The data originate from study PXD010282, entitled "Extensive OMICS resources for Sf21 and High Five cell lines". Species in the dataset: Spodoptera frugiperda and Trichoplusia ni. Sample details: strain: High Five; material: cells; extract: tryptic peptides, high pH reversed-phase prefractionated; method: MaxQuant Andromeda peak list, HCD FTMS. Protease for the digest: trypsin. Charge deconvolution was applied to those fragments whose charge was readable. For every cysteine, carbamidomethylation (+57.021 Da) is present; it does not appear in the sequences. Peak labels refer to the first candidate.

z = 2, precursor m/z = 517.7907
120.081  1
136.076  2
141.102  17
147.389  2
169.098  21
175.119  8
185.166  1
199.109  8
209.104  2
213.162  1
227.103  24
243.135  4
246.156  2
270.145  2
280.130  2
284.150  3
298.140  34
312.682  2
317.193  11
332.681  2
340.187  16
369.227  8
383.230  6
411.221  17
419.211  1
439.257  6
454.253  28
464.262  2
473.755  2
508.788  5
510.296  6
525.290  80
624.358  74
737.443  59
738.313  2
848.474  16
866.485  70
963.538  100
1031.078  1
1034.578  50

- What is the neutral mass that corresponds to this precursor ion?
  1033.567 Da, which is the difference m/z − 1.00728 multiplied by 2.

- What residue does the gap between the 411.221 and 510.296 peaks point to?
  Here the gap is 99.075, a match for valine (V) with its residue mass of 99.068.

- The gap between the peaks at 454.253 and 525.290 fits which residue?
  gap=71.037; residue=alanine (A); residue mass=71.037

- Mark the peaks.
  175.119 y1 | 246.156 y2 | 317.193 y3 | 454.253 y4 | 525.290 y5 | 624.358 y6 | 312.682 y6^2 | 737.443 y7 | 369.227 y7^2 | 866.485 y8 | 963.538 y9 | 169.098 b2 | 298.140 b3 | 411.221 b4 | 510.296 b5 | 848.474 y8-18 | 473.755 y9-17^2 | 280.130 b3-18 | 141.102 a2 | 270.145 a3 | 383.230 a4 | 508.788 precursor-18^2 | 1034.578 precursor | 185.166 int(LV-28) | 199.109 int(PE-28) | 209.104 int(AH) | 213.162 int(LV) | 227.103 int(PE) | 243.135 int(EL) | 340.187 int(PEL) | 439.257 int(PELV)

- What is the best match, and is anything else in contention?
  {"APELVAHAAR": "99%"}

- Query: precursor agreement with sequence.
  Calculated m/z: 517.7907; error: 0.0 ppm.

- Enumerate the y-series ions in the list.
  y1, y2, y3, y4, y5, y6, y7, y8 and y9.

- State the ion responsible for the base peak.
  The ion at m/z 963.538 is y9, corresponding to the last 9 residues (PELVAHAAR), charge 1+.

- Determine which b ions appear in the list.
  b2, b3, b4 and b5.